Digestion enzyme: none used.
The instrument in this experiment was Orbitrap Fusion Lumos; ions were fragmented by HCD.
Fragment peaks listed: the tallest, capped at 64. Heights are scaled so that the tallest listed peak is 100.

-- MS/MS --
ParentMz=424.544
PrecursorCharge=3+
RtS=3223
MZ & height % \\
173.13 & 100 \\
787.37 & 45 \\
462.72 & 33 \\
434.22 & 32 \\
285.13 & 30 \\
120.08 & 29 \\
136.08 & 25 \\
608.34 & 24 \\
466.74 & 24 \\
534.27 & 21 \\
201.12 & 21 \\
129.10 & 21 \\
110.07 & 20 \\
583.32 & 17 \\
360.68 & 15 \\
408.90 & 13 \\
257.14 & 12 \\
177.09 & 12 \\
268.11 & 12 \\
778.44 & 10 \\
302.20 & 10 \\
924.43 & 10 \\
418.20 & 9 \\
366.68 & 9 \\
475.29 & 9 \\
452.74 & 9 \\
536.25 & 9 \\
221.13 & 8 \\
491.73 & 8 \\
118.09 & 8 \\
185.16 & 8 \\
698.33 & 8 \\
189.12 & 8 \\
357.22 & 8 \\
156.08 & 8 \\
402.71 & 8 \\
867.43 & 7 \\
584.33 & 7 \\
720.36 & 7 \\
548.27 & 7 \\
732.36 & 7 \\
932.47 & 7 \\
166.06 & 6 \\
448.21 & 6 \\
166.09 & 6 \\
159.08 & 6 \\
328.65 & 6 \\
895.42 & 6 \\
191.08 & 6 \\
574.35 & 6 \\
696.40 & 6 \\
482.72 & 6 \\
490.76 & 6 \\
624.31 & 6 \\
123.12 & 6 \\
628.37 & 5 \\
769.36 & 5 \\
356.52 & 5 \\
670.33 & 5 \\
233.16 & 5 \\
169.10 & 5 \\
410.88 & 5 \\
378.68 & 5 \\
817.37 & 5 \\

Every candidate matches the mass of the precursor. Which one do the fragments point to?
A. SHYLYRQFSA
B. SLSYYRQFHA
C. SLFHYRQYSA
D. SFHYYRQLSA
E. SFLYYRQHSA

Answer: C, SLFHYRQYSA.

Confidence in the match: very strong, 99%
What each peak is:
- 110.07: Imm-H
- 120.08: Imm-F
- 136.08: Imm-Y
- 159.08: y2-H2O
- 173.13: a2
- 177.09: y2
- 201.12: b2
- 257.14: internal-FH-CO
- 285.13: internal-FH
- 402.71: b6 2+
- 462.72: y7 2+
- 466.74: b7 2+
- 536.25: y8 2+
- 548.27: b8 2+
- 624.31: y5
- 769.36: y6-H2O
- 787.37: y6
- 924.43: y7
- 932.47: b7